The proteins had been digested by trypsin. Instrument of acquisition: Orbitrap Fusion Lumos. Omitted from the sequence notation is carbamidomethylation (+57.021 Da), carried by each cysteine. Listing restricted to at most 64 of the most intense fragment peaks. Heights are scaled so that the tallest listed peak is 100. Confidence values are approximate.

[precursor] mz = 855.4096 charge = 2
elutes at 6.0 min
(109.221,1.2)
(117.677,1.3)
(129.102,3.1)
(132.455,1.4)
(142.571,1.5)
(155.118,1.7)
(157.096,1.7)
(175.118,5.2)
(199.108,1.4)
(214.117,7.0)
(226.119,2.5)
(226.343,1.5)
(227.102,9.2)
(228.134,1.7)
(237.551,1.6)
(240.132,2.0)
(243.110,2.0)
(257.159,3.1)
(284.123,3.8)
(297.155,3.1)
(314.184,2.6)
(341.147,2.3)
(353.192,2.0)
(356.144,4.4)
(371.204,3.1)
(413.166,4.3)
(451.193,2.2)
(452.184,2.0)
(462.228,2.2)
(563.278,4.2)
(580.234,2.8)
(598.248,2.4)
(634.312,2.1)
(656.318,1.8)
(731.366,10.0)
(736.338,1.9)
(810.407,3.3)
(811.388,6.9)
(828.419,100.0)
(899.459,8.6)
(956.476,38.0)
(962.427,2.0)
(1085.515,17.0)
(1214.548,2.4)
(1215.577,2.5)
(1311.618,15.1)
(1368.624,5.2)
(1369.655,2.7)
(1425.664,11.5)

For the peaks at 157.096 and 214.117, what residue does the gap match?
Subtraction gives 57.021, which matches the residue mass of glycine (G) (57.021).

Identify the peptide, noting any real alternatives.
GVGAGGPEEGAPPATSAER, near certain

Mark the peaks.
a2+ at 129.102; b2+ at 157.096; y1+ at 175.118; PE-CO internal at 199.108; b3+ at 214.117; GAP internal at 226.119; PE internal at 227.102; VGA internal at 228.134; GAGG internal at 243.110; GPE internal at 284.123; PEE internal at 356.144; GPEE internal at 413.166; y4+ at 462.228; y5+ at 563.278; y6+ at 634.312; y7+ at 731.366; y8-H2O+ at 810.407; y8-NH3+ at 811.388; y8+ at 828.419; y9+ at 899.459; y10+ at 956.476; y11+ at 1085.515; y12+ at 1214.548; y13+ at 1311.618; y14+ at 1368.624; y15+ at 1425.664

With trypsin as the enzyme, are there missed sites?
Count: 0.

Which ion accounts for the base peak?
Identity of m/z 828.419: y8+ - the last 8 residues (PPATSAER), charge 1+.

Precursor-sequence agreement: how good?
A theoretical m/z of 855.4081 puts the error at +1.8 ppm.

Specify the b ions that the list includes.
b2 and b3.